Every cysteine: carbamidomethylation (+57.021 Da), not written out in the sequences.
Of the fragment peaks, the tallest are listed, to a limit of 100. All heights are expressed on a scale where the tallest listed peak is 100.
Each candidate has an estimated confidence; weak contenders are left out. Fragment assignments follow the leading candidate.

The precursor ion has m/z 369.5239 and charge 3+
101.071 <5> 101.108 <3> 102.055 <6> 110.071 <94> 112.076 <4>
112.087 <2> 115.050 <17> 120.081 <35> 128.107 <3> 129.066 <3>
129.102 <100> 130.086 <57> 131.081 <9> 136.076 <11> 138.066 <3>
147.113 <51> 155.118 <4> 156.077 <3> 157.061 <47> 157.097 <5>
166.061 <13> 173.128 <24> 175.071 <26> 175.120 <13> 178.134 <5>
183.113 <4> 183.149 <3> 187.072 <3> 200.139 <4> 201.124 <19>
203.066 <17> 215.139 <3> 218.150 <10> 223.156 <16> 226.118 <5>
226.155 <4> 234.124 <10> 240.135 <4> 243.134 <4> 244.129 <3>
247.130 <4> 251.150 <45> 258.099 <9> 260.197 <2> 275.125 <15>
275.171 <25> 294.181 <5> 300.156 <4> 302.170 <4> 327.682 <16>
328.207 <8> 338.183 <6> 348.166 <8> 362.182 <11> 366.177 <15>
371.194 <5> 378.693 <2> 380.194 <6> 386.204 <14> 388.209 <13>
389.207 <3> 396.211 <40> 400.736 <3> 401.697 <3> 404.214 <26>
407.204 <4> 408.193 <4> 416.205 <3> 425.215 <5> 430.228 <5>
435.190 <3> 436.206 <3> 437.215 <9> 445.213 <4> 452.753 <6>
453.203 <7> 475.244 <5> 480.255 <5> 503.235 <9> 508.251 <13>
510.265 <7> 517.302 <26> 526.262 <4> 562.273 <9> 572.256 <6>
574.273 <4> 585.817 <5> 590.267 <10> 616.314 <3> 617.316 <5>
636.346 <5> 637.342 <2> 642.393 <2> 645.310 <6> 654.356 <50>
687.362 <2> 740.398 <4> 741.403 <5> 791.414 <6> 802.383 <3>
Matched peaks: 129.102 y1-H2O; 110.071 imm H; 130.086 y1-NH3; 147.113 y1; 654.356 y6; 251.150 internal LH; 396.211 y7++; 175.071 a2; 404.214 y4; 517.302 y5; 275.171 y3; 201.124 y2-NH3; 203.066 b2; 223.156 internal LH-CO; 327.682 y6++; 275.125 internal HH; 366.177 internal DLH; 386.204 y4-H2O; 388.209 internal LHH; 362.182 internal HLE-H2O; 218.150 y2; 590.267 b5; 437.215 internal HLEG; 562.273 a5; 503.235 internal DLHH; 510.265 y9++; 572.256 b5-H2O; 102.055 imm E; 791.414 y7; 452.753 y8++; 380.194 internal HLE; 101.071 internal GA-CO; 371.194 internal LEGA; 636.346 y6-H2O; 243.134 internal LE; 300.156 internal LEG; 445.213 b8++; 200.139 y2-H2O; 302.170 y8+++; 247.130 internal HH-CO; 215.139 internal LE-CO; 436.206 b8-H2O++; 129.066 internal GA; 187.072 internal EG; 101.108 imm K
First choice: SDLHHLEGAK
Est. probability: 0.99
Modifications: none
Calculated monoisotopic mass: 1105.5516 Da
Explained intensity: 68%
Cleavages seen: 9 of 9

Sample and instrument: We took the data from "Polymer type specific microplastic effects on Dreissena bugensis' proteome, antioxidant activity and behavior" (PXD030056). Material from Dreissena rostriformis bugensis was analysed. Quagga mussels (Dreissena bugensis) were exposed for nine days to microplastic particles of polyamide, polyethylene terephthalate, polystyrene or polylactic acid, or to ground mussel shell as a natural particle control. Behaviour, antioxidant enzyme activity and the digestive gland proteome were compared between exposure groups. Experimental condition: material: digestive gland. The peptides come from proteins digested with trypsin. Spectra from Q Exactive HF-X.